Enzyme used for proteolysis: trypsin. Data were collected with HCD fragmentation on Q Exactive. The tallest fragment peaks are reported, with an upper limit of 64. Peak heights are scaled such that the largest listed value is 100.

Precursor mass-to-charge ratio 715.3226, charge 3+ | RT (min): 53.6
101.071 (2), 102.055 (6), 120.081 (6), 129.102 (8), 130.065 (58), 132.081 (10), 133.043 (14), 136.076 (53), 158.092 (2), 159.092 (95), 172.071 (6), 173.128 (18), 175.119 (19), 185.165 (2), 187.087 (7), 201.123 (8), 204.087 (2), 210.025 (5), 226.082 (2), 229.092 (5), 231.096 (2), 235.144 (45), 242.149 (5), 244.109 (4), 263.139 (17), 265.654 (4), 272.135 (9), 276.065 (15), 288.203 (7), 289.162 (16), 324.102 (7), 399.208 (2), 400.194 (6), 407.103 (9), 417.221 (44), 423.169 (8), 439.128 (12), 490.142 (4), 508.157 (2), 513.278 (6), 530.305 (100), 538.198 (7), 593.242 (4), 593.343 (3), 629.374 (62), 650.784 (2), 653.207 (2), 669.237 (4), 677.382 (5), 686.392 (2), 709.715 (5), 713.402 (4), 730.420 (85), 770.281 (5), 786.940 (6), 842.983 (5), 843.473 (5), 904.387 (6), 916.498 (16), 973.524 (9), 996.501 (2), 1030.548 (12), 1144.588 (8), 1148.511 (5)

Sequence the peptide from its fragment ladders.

Since the precursor at m/z 715.3226 has charge 3+, its neutral mass is 2142.946 Da.

Beginning at water plus a proton (19.018), read the y ions from the C-terminus:
y1 175.119: +156.101 = R
y2 289.162: +114.043 = N
y3 417.221: +128.059 = Q
y4 530.305: +113.084 = L/I
y5 629.374: +99.069 = V
y6 730.420: +101.046 = T
y7 916.498: +186.078 = W
y8 973.524: +57.026 = G
y9 1030.548: +57.024 = G
y10 1144.588: +114.040 = N
Last y ion to MH+: 999.37 = a gap (residues unknown)

b series from the N-terminal end, starting value H+ (1.007):
b2 263.139: +262.132 = a gap consistent with V + Y
b3 423.169: +160.030 = C(+57.02)
b4 538.198: +115.029 = D
b5 669.237: +131.039 = M
b6 770.281: +101.044 = T

b 770.281 plus y 1144.588 differs from the neutral mass plus two protons by 230.09 = a gap consistent with E + T, or M + V

Together the steps give [262.132]C[Carbamidomethyl]DMT[230.09]NGGWTVLQNR, with each open stretch written as its mass. I and L are not distinguished.

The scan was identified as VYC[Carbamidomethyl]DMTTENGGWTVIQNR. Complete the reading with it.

- VY: calculated 262.132, observed 262.132
- TE: calculated 230.090, observed 230.09
Its calculated mass is 2142.946 Da, and the precursor gives 2142.946.

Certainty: 0.99
What each peak is: 530.31 y4, 159.09 W immonium, 730.42 y6, 629.37 y5, 136.08 Y immonium, 235.14 a2, 417.22 y3, 175.12 y1, 173.13 internal TV-28, 263.14 b2, 916.50 y7, 289.16 y2, 276.07 internal C[Carbamidomethyl]D, 133.04 C(cam) immonium, 439.13 internal YC[Carbamidomethyl]D, 1030.55 y9, 973.52 y8, 407.10 internal C[Carbamidomethyl]DM, 272.14 y2-17, 423.17 b3, 1144.59 y10, 201.12 internal TV, 538.20 b4, 324.10 internal YC[Carbamidomethyl], 400.19 y3-17, 172.07 internal NG, 102.06 E immonium, 513.28 y4-17, 229.09 internal NGG, 242.15 internal IQ, 770.28 b6, 244.11 internal GW, 669.24 b5, 265.65 y4^2, 231.10 internal TE, 399.21 y3-18, 158.09 y1-17, 101.07 Q immonium